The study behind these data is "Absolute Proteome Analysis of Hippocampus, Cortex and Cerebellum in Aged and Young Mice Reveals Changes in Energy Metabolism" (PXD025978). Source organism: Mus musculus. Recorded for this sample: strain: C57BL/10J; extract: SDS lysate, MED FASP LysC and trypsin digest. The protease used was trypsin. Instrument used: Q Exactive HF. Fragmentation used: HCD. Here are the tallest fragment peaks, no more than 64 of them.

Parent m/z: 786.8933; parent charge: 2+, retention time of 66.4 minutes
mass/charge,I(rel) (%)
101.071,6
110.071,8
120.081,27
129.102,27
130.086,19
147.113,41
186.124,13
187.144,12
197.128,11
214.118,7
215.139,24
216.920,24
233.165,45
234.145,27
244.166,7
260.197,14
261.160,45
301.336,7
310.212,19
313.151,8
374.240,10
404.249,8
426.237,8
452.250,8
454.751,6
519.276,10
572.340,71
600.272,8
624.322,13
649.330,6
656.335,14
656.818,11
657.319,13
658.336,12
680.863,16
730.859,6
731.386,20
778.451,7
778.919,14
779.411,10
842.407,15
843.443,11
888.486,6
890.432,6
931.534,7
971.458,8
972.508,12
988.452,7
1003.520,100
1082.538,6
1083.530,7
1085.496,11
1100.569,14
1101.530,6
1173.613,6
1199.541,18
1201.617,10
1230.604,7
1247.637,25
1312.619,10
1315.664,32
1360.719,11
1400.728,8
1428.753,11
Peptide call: LFINNEWHDAVSK
How sure: 99%
Next best: n/a
PTMs: none
Cleavages seen: 10 of 12
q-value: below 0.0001
From protein: Aldehyde dehydrogenase X, mitochondrial (Aldh1b1, Q9CZS1)
Protein's organism: Mus musculus
Measured neutral mass: 1571.772 Da
Residues whose order the peaks leave open: L1-F2, A10-V11
Annotation:
233.165: a2
261.160: b2
147.113: y1
120.081: immonium F
234.145: y2
129.102: y1-H2O
130.086: y1-NH3
1199.541: y10
842.407: y7
656.335: y6
657.319: y11 2+ isotope
656.818: y11 2+
1085.496: y9
1312.619: y11
519.276: y5
374.240: b3
404.249: y4
110.071: immonium H
600.272: y10 2+
971.458: y8